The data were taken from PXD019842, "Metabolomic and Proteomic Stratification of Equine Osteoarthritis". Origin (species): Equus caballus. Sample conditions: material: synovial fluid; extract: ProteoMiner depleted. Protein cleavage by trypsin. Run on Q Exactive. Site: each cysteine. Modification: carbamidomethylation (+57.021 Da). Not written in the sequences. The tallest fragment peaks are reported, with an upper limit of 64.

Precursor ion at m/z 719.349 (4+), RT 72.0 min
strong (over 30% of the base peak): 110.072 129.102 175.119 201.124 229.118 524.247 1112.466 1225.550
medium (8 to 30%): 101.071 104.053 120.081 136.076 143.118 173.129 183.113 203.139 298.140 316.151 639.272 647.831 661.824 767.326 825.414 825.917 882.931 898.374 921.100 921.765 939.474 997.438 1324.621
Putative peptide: IDSLLENDRQQTHVLDVMQDSFDR
Estimated confidence: 99%
Lower-ranked matches: none
Modifications: none
Formula: C120H192N36O44S
Calculated mass: 2873.3614 Da
Bonds covered: 12 of 23
Source protein: Clusterin (CLU, Q29482)
Species: Equus caballus
Precursor neutral mass: 2873.367 Da
Labelled peaks: immonium Q at 101.07 | immonium M at 104.05 | immonium H at 110.07 | immonium F at 120.08 | y1 at 175.12 | a2 at 201.12 | b2 at 229.12 | b3-18 at 298.14 | b3 at 316.15 | y4 at 524.25 | y5 at 639.27 | y6 at 767.33 | b14(2+) at 825.41 | b14(2+) isotope at 825.92 | y7 at 898.37 | y23(3+) at 921.10 | b16(2+) at 939.47 | y8 at 997.44 | y9 at 1112.47 | y10 at 1225.55 | y11 at 1324.62